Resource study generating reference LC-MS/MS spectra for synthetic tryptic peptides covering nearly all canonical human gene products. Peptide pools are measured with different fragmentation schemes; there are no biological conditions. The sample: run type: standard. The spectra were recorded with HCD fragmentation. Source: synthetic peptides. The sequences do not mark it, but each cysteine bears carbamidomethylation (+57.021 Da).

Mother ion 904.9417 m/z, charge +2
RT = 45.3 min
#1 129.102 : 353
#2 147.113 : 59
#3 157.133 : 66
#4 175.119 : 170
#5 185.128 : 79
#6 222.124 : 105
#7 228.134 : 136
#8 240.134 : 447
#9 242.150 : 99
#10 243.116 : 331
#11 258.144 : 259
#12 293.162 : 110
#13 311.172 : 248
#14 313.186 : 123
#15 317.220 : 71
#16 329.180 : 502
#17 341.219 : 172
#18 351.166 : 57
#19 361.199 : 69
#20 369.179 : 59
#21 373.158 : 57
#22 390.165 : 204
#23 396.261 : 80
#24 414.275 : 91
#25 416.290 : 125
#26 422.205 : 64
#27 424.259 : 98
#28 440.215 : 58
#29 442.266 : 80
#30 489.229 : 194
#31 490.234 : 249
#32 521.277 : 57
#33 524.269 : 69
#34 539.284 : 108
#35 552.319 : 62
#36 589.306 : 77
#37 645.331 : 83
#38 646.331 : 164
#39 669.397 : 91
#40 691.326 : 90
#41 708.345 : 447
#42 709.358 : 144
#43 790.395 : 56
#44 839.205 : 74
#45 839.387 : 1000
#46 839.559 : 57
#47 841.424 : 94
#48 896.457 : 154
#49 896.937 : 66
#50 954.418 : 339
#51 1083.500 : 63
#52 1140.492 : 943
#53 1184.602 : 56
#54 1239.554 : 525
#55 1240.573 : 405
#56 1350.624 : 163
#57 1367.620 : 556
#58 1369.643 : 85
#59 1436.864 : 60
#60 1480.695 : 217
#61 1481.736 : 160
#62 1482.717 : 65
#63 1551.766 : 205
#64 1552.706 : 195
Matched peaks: y6 = 839.39; y8 = 1140.49; y10 = 1367.62; y9 = 1239.55; b3 = 329.18; b2-H2O = 240.13; y5 = 708.35; y7 = 954.42; b2 = 258.14; b3-H2O = 311.17; y11 = 1480.70; internal IQV = 341.22; y1 = 175.12; internal QV = 228.13; internal AIQ = 313.19; internal IQ = 242.15; b4-H2O = 424.26; b6 = 669.40; y5-NH3 = 691.33; b4 = 442.27; internal AI = 185.13; y2 = 361.20; y3 = 524.27; internal AI-CO = 157.13; b5-H2O = 552.32
Best match: EKAIQVWDMPSYWR - 0.99
PTMs: none
Monoisotopic mass: 1807.8716 Da
Bonds covered: 11 of 13
Precursor neutral mass: 1807.869 Da